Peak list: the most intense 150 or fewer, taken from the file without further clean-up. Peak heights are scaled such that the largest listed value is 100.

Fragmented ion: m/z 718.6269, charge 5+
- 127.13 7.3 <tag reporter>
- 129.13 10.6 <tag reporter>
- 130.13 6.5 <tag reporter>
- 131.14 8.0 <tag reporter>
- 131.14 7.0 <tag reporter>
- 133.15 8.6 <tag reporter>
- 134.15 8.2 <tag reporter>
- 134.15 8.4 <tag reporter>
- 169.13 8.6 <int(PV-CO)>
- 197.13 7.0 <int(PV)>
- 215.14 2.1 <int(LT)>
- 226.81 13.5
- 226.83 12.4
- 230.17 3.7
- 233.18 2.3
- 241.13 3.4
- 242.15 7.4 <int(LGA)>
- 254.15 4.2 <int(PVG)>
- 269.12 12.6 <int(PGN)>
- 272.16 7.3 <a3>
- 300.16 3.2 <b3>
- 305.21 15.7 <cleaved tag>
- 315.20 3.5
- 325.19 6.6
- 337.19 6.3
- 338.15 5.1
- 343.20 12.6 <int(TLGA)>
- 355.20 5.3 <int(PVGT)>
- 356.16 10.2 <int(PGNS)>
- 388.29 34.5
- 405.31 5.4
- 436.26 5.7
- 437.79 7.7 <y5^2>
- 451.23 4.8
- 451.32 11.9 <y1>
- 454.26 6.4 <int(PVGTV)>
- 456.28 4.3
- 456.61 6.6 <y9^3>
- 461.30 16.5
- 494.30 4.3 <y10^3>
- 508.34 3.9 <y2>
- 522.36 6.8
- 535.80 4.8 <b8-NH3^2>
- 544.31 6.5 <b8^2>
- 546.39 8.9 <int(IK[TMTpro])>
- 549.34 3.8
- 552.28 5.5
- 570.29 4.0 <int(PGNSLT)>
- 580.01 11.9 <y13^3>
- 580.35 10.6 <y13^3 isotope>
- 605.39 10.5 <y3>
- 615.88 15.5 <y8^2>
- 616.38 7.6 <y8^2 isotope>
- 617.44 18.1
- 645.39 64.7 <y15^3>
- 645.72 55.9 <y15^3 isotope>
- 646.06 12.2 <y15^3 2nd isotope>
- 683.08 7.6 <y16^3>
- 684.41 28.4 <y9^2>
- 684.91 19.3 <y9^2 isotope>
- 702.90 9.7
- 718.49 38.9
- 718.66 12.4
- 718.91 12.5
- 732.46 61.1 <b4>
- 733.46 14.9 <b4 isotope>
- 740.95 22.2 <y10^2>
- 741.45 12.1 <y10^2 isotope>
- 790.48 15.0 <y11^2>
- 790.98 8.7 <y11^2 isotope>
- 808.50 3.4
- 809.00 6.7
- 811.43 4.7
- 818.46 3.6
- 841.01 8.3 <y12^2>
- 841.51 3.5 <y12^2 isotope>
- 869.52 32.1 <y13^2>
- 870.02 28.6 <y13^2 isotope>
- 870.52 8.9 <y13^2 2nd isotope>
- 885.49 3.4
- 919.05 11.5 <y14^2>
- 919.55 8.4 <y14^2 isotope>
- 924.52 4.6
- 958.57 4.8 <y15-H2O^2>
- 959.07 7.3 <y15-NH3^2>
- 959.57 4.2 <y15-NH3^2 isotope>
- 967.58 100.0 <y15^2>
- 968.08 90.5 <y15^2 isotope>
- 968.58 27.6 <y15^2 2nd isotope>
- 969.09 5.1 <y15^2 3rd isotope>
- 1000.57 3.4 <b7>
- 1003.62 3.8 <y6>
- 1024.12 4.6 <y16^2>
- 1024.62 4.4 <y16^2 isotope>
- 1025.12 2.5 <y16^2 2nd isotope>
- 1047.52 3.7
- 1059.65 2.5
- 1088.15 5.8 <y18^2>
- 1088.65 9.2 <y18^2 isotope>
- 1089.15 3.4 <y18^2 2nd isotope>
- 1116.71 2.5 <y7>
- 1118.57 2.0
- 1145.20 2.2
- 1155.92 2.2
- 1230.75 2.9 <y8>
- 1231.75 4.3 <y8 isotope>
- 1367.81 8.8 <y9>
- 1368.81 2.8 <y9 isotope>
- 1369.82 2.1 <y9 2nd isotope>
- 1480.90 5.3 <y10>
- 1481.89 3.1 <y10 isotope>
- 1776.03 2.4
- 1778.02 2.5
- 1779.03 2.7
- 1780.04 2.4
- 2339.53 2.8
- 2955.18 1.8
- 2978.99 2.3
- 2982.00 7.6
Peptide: ADIK[TMTpro]PGNSLTLGAIPVGTVIHNIELRPGK[TMTpro] (99%)
Molecular formula: C149[13C]14H276N40[15N]4O45 | Calculated monoisotopic mass: 3588.1012 Da | Explained intensity: 77% | Bonds covered: 20 of 28 | Organism: Bdellovibrio bacteriovorus | Order not shown by the fragments: A1-I3, P5-N7, L9-L11, G12-A13, L25-R26

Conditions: Proteins were proteolysed with trypsin. Spectra from Orbitrap Fusion Lumos.